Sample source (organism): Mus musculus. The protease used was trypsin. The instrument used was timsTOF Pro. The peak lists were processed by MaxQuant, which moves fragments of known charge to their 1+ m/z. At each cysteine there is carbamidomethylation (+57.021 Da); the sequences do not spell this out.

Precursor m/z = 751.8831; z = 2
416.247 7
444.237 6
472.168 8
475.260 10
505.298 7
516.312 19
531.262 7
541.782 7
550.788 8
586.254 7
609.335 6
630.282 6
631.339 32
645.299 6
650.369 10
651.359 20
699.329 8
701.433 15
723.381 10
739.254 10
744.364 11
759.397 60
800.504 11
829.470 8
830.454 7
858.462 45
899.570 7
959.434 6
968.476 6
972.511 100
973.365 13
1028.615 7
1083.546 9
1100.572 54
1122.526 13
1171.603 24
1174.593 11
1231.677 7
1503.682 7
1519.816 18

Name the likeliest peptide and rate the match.
LSMAQNVQDELVR 0.99

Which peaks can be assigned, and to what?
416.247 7 ?
444.237 6 ?
472.168 8 ?
475.260 10 ?
505.298 7 ?
516.312 19 y4
531.262 7 b5
541.782 7 y9-18^2
550.788 8 y9^2
586.254 7 ?
609.335 6 ?
630.282 6 ?
631.339 32 y5
645.299 6 b6
650.369 10 ?
651.359 20 ?
699.329 8 ?
701.433 15 ?
723.381 10 ?
739.254 10 ?
744.364 11 b7
759.397 60 y6
800.504 11 ?
829.470 8 ?
830.454 7 ?
858.462 45 y7
899.570 7 ?
959.434 6 ?
968.476 6 ?
972.511 100 y8
973.365 13 ?
1028.615 7 ?
1083.546 9 y9-17
1100.572 54 y9
1122.526 13 ?
1171.603 24 y10
1174.593 11 ?
1231.677 7 ?
1503.682 7 ?
1519.816 18 ?

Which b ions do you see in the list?
b5, b6 and b7.